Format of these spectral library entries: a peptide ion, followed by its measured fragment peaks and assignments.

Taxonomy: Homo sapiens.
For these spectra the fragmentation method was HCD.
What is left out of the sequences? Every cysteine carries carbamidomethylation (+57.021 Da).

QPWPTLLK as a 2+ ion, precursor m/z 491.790
> x:110.072, i:6
> x:120.081, i:18
> x:129.103, i:39, label:y_1-H2O
> x:130.087, i:24, label:y_1-NH3
> x:132.082, i:6
> x:136.077, i:22
> x:147.113, i:42, label:y_1
> x:159.092, i:93, label:W immonium
> x:171.114, i:7
> x:175.120, i:14
> x:181.098, i:28
> x:185.166, i:17
> x:208.109, i:26, label:b_2-H2O
> x:209.094, i:28, label:b_2-NH3
> x:227.140, i:6
> x:233.166, i:12
> x:251.122, i:21
> x:260.197, i:22, label:y_2
> x:294.183, i:11, label:internal PTL-H2O
> x:298.178, i:12
> x:312.193, i:15, label:internal PTL
> x:370.722, i:7, label:y_6-NH3^2
> x:373.280, i:11, label:y_3
> x:392.192, i:7
> x:393.967, i:12
> x:395.173, i:32, label:b_3-NH3
> x:463.246, i:13
> x:474.331, i:11, label:y_4
> x:482.788, i:73, label:precursor-H2O^2
> x:532.251, i:17
> x:571.386, i:100, label:y_5
> x:677.380, i:13
> x:692.350, i:12
> x:705.376, i:34, label:b_6-H2O
> x:757.466, i:37, label:y_6
> x:768.431, i:7
> x:769.434, i:15
> x:790.461, i:10
> x:818.465, i:24, label:b_7-H2O
> x:851.430, i:7
ID confidence: 90%

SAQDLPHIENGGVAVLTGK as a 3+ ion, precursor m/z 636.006
> x:101.071, i:49, label:Q immonium
> x:102.055, i:9, label:E immonium
> x:110.072, i:45, label:H immonium
> x:120.081, i:44
> x:129.103, i:57, label:y_1-H2O
> x:130.086, i:16, label:y_1-NH3
> x:131.082, i:100, label:a_2
> x:136.076, i:80
> x:147.113, i:32, label:y_1
> x:159.077, i:43, label:b_2
> x:169.133, i:14
> x:175.119, i:32
> x:204.135, i:35, label:y_2
> x:209.129, i:21
> x:235.119, i:23
> x:244.093, i:17
> x:257.149, i:15
> x:265.119, i:36
> x:285.146, i:18
> x:293.113, i:52
> x:305.183, i:33, label:y_3
> x:356.181, i:31
> x:357.176, i:15, label:internal QDL
> x:418.265, i:24, label:y_4
> x:468.330, i:40
> x:513.379, i:51
> x:588.372, i:24, label:y_6
> x:617.311, i:17
> x:626.365, i:35
> x:626.863, i:37
> x:647.861, i:15, label:y_13^2
> x:683.872, i:24
> x:696.387, i:32, label:y_14^2
> x:749.396, i:24
> x:749.896, i:32
> x:806.439, i:57
> x:810.442, i:16, label:y_16^2
> x:865.962, i:15, label:y_17-NH3^2
> x:1044.539, i:19
> x:1157.646, i:9, label:y_12
ID confidence: 99%

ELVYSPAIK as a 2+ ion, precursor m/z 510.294
> x:129.103, i:4, label:y_1-H2O
> x:130.087, i:4, label:y_1-NH3
> x:136.076, i:33, label:Y immonium
> x:141.066, i:3
> x:141.103, i:3, label:internal PA-CO
> x:147.113, i:8, label:y_1
> x:169.097, i:15, label:internal PA
> x:170.118, i:3
> x:185.165, i:3
> x:187.108, i:8
> x:197.129, i:24
> x:215.139, i:70, label:a_2
> x:223.108, i:4, label:internal YS-CO
> x:225.124, i:13, label:b_2-H2O
> x:235.145, i:13, label:internal VY-CO
> x:238.119, i:3, label:internal SPA-H2O
> x:243.134, i:29, label:b_2
> x:251.103, i:5, label:internal YS
> x:254.188, i:3
> x:256.130, i:15, label:internal SPA
> x:260.197, i:15, label:y_2
> x:263.140, i:5, label:internal VY
> x:282.182, i:11, label:internal PAI
> x:296.197, i:7
> x:324.192, i:9, label:b_3-H2O
> x:331.234, i:5, label:y_3
> x:341.220, i:7
> x:369.214, i:8, label:internal SPAI
> x:391.200, i:3
> x:419.193, i:12, label:internal YSPA
> x:428.288, i:65, label:y_4
> x:497.308, i:8, label:y_5-H2O
> x:504.284, i:4
> x:514.267, i:3
> x:515.320, i:62, label:y_5
> x:518.261, i:4
> x:532.277, i:7
> x:660.373, i:11, label:y_6-H2O
> x:678.384, i:100, label:y_6
> x:777.451, i:50, label:y_7
ID confidence: 99%